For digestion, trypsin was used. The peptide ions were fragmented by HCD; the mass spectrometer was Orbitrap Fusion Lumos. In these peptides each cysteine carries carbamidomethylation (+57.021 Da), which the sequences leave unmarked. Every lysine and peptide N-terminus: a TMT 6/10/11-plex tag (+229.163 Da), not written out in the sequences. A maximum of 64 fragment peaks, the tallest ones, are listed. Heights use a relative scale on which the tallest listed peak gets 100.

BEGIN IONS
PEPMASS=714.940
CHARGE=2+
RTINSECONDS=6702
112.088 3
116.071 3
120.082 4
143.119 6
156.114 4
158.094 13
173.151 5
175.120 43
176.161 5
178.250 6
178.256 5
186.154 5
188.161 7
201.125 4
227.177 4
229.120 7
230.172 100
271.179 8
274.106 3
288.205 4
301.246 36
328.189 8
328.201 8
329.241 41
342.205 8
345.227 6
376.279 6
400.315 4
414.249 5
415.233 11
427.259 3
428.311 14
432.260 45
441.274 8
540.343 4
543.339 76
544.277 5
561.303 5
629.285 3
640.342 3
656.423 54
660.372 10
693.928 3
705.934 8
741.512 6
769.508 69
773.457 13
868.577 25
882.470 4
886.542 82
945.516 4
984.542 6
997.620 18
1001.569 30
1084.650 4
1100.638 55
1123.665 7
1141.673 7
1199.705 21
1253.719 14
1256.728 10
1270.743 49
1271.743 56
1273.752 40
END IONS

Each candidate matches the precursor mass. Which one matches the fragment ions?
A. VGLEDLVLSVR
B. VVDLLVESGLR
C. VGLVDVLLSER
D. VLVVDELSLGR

VVDLLVESGLR, candidate B. b and y ions matched in the spectrum: 3 for A, 19 for B, 3 for C and 7 for D.

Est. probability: 99%
Peak annotations: 175.12 is y(1) | 288.21 is y(2) | 345.23 is y(3) | 432.26 is y(4) | 561.30 is y(5) | 660.37 is y(6) | 773.46 is y(7) | 886.54 is y(8) | 1001.57 is y(9) | 1100.64 is y(10) | 329.24 is b(1) | 428.31 is b(2) | 543.34 is b(3) | 656.42 is b(4) | 769.51 is b(5) | 868.58 is b(6) | 997.62 is b(7) | 1084.65 is b(8) | 1141.67 is b(9) | 158.09 is y(1)-NH3 | 271.18 is y(2)-NH3 | 328.20 is y(3)-NH3 | 414.25 is y(4)-H2O | 415.23 is y(4)-NH3 | 544.28 is y(5)-NH3 | 984.54 is y(9)-NH3 | 1123.67 is b(9)-H2O | 301.25 is a(1) | 400.32 is a(2) | 741.51 is a(5) | 705.93 is prec-H2O(2+) | 201.13 is int. DL-CO | 227.18 is int. LL | 229.12 is int. DL | 274.11 is int. ESG | 328.19 is int. VDL | 342.21 is int. DLL | 441.27 is int. VDLL | 112.09 is R-NH3 immonium | 230.17 is whole tag